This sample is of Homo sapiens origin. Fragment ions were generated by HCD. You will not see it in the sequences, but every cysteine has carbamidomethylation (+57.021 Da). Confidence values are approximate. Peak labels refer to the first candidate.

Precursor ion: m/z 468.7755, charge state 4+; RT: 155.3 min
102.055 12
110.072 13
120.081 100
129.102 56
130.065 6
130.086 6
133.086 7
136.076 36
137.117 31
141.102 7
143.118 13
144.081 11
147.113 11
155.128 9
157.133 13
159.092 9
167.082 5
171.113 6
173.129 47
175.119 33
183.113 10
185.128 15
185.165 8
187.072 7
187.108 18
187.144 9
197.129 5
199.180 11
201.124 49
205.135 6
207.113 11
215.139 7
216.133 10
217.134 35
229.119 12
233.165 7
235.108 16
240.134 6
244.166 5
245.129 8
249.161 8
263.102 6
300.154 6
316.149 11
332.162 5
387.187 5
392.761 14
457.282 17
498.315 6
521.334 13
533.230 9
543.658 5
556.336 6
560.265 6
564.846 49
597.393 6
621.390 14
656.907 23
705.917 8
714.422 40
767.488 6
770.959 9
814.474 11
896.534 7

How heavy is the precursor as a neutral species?
The expression (m/z − 1.00728) × 4 evaluates to 1871.073 Da.

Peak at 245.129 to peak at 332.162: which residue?
A residue mass of 87.032, that of serine (S), matches the observed gap of 87.033.

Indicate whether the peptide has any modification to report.
No, there is none to report.

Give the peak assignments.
{"y1": 175.119, "y7++": 392.761, "y8++": 457.282, "y9++": 521.334, "y10++": 564.846, "y11++": 621.390, "y12++": 656.907, "y13++": 714.422, "y14++": 770.959, "y15++": 814.474, "b2": 245.129, "b3": 332.162, "b5": 560.265, "y4-NH3": 498.315, "y5-NH3": 597.393, "y7-NH3": 767.488, "y8-NH3": 896.534, "y10-NH3++": 556.336, "y13-NH3++": 705.917, "a2": 217.134, "int GI-CO": 143.118, "int AL-CO": 157.133, "int GI": 171.113, "int SL-CO": 173.129, "int SL-H2O": 183.113, "int AL": 185.128, "int DA": 187.072, "int SL": 201.124, "int FS-CO": 207.113, "int SK": 216.133, "int LD": 229.119, "int FS": 235.108, "int LDA": 300.154, "int SLD": 316.149, "int SLDA": 387.187, "E immonium": 102.055, "F immonium": 120.081}

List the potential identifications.
PFSLDALSKEGIVALRR [99%]

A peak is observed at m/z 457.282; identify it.
m/z 457.282 = y8++; the last 8 residues (EGIVALRR), charge 2+.

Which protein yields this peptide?
T-complex protein 1 subunit zeta (CCT6A, P40227), residues 299 to 315.

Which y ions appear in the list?
y1, y7, y8, y9, y10, y11, y12, y13, y14 and y15.